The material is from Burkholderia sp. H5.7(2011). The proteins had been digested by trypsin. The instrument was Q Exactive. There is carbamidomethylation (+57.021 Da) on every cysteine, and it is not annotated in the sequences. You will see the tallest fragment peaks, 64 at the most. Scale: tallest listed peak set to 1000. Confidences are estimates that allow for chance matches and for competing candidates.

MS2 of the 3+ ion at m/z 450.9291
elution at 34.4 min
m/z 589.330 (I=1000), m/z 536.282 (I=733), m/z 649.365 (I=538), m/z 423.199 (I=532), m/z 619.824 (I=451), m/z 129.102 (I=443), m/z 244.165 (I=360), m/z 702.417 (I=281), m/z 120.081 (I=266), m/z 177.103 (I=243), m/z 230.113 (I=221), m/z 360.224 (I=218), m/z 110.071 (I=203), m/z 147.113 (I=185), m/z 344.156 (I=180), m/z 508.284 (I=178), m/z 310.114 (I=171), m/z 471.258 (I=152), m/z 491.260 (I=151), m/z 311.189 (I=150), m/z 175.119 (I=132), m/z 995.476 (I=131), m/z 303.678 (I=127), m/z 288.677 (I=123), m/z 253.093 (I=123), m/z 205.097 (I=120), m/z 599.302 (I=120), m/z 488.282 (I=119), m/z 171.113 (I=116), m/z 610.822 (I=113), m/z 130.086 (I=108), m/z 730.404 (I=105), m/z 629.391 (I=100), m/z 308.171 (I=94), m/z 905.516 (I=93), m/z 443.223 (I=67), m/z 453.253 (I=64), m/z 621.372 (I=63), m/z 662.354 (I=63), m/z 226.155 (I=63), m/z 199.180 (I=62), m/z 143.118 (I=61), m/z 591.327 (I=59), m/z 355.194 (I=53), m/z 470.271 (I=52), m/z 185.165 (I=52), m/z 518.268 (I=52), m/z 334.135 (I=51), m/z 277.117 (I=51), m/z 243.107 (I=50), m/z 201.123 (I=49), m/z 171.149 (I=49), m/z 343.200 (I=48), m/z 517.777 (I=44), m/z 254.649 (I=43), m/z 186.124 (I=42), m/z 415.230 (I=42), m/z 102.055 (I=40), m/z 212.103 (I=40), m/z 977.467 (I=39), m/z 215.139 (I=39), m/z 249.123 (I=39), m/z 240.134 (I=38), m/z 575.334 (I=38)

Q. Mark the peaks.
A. {"y1 +K": 147.113, "y3 +NV": 360.224, "y4 +Q": 488.282, "y5 +T": 589.330, "y6 +I": 702.417, "b2 +IG": 171.113, "b3 +H": 308.171, "b4 +D": 423.199, "b4(2+)": 212.103, "b5 +I": 536.282, "b6 +L": 649.365, "y1-H2O": 129.102, "y1-NH3": 130.086, "y3-NH3": 343.200, "y4-H2O": 470.271, "y4-NH3": 471.258, "b5-H2O": 518.268, "a2": 143.118, "a5": 508.284, "a6": 621.372, "IT internal": 215.139, "TQ internal": 230.113, "QN internal": 243.107, "HD internal": 253.093, "GHD internal": 310.114, "TQN internal": 344.156, "TQNV internal": 443.223, "imm(H)": 110.071}

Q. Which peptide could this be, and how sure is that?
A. IGHDILITQNVK
Probability: 99%
Not ruled out: nothing close

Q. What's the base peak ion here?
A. You are looking at y5 at m/z 589.330, which corresponds to the last 5 residues (TQNVK), charge 1+.

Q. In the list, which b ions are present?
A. b2, b3, b4, b5 and b6.

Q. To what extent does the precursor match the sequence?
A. The m/z should be 450.9295 in theory, so the error is -0.9 ppm.